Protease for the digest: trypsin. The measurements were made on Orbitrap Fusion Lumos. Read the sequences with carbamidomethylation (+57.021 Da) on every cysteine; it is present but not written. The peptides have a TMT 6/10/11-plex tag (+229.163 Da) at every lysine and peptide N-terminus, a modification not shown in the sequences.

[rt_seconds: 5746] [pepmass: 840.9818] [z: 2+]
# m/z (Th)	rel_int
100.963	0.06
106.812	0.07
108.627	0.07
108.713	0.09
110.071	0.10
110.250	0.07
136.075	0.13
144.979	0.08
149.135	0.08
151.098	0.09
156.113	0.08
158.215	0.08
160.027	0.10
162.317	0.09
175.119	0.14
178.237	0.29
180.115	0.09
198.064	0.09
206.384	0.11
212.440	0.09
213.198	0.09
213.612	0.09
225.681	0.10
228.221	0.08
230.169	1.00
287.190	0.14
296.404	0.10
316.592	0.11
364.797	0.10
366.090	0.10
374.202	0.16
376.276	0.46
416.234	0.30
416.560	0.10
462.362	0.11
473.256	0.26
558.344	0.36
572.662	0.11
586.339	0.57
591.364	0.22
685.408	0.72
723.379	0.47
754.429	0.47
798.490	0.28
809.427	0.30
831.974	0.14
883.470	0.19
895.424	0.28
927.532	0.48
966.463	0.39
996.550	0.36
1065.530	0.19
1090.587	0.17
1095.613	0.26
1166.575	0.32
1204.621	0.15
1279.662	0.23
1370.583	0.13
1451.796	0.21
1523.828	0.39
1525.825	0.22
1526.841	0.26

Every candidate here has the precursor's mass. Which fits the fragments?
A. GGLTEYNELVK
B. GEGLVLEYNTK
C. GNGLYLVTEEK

Choice B, GEGLVLEYNTK. Matched b and y ions per candidate: 3 for A, 14 for B and 2 for C.

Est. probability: 99%
Peak assignments: 230.169 [tag ion] | 685.408 [b5] | 586.339 [b4] | 927.532 [b7] | 754.429 [y4] | 376.276 [y1] | 558.344 [a4] | 996.550 [y6] | 416.234 [b2] | 798.490 [b6] | 473.256 [b3] | 1095.613 [y7] | 591.364 [y3] | 883.470 [y5] | 1090.587 [b8] | 831.974 [precursor-H2O++] | 287.190 [b1] | 136.075 [immonium Y]